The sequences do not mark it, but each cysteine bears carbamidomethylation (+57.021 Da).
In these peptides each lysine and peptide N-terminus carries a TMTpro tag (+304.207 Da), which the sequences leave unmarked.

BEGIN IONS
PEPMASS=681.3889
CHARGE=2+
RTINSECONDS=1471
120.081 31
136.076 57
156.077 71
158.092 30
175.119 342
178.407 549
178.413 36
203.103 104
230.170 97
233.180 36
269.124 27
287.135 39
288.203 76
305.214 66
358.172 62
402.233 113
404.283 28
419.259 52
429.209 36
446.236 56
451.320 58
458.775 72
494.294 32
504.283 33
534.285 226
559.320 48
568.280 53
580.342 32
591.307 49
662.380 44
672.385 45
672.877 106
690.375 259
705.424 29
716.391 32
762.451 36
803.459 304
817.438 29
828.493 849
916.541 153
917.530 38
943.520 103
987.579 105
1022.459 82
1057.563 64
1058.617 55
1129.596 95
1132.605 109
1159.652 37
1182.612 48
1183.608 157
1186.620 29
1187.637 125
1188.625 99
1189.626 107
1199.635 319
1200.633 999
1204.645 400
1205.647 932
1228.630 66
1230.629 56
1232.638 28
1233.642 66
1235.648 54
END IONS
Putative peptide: NDGVLLAAER (99%)
Elemental formula: C52[13C]7H101N15[15N]2O19; Theoretical neutral mass: 1360.7635 Da; Error: -0.2 ppm; Explained intensity: 35%; Cleavages seen: 9 of 9; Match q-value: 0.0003; Species: Homo sapiens; Observed mass: 1360.763 Da; Cleavage: one end was not made by the enzyme; Order taken from the database: none
Fragment matches: 175.119 y(1), 446.236 y(4), 559.320 y(5), 828.493 y(8), 943.520 y(9), 419.259 b(1), 534.285 b(2), 591.307 b(3), 690.375 b(4), 803.459 b(5), 916.541 b(6), 987.579 b(7), 1058.617 b(8), 158.092 y(1)-NH3, 287.135 y(2)-NH3, 358.172 y(3)-NH3, 429.209 y(4)-NH3, 662.380 a(4), 672.385 parent-H2O(2+), 672.877 parent-NH3(2+), 305.214 cleaved tag

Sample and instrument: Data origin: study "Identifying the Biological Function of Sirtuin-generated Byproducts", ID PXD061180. Sample origin: Homo sapiens. Recorded for this sample: strain: HCT116; material: cell lysate; extract: soluble fraction after 48-58 °C heat gradient; multiplexed treatments: water control, O-acetyl-ADP-ribose, ADP-ribose, nicotinamide, NAD, AMP (1 mM each). Digestion: trypsin. Which instrument and fragmentation? Orbitrap Fusion Lumos and HCD.